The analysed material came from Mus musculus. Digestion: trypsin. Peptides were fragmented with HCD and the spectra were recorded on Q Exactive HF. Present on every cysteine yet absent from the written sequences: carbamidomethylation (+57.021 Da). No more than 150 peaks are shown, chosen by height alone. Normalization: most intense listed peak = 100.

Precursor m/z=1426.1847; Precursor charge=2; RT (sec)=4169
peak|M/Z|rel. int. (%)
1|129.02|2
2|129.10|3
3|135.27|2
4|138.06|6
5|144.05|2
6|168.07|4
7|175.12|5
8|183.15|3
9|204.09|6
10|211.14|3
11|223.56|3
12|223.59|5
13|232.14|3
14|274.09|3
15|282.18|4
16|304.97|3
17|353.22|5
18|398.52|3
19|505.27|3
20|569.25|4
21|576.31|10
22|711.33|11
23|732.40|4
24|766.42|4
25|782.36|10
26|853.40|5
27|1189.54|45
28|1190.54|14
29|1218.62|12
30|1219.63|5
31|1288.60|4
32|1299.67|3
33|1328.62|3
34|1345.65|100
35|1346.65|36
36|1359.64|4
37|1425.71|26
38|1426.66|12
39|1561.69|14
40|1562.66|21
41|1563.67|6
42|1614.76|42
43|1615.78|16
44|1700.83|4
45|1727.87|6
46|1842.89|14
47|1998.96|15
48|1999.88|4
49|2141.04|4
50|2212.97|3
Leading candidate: DGDAPLAAAAGVDLPGTAVPSGQEDATTAGR
Certainty: very likely, 90%
Other candidates: none
Modified residues: none
Elemental formula: C118H191N35O47
Precursor mass error: -2.9 ppm
Share of listed intensity explained: 43%
Backbone bonds with an ion: 14 of 30
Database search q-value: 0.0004
Protein match: Solute carrier family 12, member 2 (Slc12a2, E9QM38)
Organism: Mus musculus
Neutral mass: 2850.355 Da
Explained peaks: 1189.54 -> y12; 1614.76 -> y17; 1615.78 -> y17+i; 1998.96 -> y21; 1842.89 -> y19; 1190.54 -> y12+i; 711.33 -> b8; 576.31 -> y6; 782.36 -> b9; 1727.87 -> y18; 853.40 -> b10; 175.12 -> y1; 353.22 -> int. APLA; 1359.64 -> y14; 1288.60 -> y13; 282.18 -> int. APL; 2141.04 -> y23; 569.25 -> b6; 211.14 -> int. PL; 183.15 -> int. PL-CO; 232.14 -> y2; 505.27 -> y5